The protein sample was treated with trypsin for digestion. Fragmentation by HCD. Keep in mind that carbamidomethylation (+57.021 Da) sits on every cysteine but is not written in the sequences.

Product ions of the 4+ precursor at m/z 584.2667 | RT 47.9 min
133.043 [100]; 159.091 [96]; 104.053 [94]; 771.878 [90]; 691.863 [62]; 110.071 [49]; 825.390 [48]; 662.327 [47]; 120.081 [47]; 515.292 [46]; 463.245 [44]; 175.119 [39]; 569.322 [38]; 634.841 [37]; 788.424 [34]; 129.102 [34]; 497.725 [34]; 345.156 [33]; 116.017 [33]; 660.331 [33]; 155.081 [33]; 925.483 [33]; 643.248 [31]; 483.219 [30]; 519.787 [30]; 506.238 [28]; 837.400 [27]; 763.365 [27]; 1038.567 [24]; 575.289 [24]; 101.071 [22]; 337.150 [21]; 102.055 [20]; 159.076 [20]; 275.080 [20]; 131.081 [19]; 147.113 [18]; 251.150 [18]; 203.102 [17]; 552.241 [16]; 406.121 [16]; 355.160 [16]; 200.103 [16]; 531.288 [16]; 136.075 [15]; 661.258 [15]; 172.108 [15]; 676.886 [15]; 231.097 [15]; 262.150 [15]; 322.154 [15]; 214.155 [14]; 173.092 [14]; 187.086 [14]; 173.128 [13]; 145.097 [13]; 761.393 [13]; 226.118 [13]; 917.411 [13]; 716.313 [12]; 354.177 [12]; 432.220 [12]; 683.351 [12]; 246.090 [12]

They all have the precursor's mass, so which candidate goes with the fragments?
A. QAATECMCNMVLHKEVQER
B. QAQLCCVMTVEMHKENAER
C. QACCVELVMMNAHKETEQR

A fits best. Matched b and y ion counts: 17 for A, 2 for B and 3 for C.

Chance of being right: 99%
Fragment matches:
y1 175.119
y3 432.220
y4 531.288
y5 660.331
y6 788.424
y7 925.483
y7(2+) 463.245
y8 1038.567
y8(2+) 519.787
y9(2+) 569.322
y10(2+) 634.841
y11(2+) 691.863
y12(2+) 771.878
y13(2+) 837.400
y14(2+) 917.411
b2 200.103
b6 661.258
y5-17(2+) 322.154
y11-17(2+) 683.351
y12-17(2+) 763.365
b4-18 354.177
b4-17 355.160
b5-18 483.219
b6-18 643.248
a1 101.071
a2 172.108
int AT-28 145.097
int AT-18 155.081
int AT 173.092
int TE-28 203.102
int TE 231.097
int NM 246.090
int LH 251.150
int CN 275.080
int NMV 345.156
int MCN 406.121
immonium E 102.055
immonium M 104.053
immonium H 110.071
immonium C(cam) 133.043